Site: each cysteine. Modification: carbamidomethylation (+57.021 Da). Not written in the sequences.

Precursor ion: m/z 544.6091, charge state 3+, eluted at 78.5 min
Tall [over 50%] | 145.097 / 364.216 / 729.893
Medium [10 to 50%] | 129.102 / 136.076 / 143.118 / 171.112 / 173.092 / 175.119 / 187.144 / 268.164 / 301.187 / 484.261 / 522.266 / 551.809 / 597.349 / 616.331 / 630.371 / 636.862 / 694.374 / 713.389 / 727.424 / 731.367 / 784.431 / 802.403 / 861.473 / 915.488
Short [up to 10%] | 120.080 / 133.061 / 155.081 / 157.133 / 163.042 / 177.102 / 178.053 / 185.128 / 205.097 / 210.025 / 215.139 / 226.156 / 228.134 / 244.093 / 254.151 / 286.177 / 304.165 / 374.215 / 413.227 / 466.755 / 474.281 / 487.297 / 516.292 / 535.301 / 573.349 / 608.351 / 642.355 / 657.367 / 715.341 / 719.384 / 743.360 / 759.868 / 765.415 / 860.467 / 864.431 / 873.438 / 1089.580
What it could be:
1. INAEDPKTFMPSPGK 90%
Modifications: none
Elemental formula: C72H114N18O23S
Mass error: +1.8 ppm
Share of listed intensity explained: 8%
Protein: Biotin carboxylase (accC, P37798)
Position in protein: 339-353
Precursor neutral mass: 1630.805 Da
Residues whose order the peaks leave open: A3-D5, P6-K7, T8-S12, P13-G14
Fragment annotation: 301.187 is y3 +PGK, 864.431 is y8, 1089.580 is y10 +PK, 759.868 is y14++, 228.134 is b2 +IN, 743.360 is b14++, 129.102 is y1-H2O, 120.080 is imm F

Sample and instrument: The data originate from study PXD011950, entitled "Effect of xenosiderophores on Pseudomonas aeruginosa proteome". Taxonomy: Pseudomonas aeruginosa PAO1. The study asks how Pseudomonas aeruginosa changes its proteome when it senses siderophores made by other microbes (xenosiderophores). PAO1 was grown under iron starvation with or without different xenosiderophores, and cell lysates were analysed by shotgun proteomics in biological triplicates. Experimental condition: strain: PAO1; material: cell lysate; medium: iron-starvation medium. The proteins underwent trypsin digestion. The spectra were recorded on Q Exactive.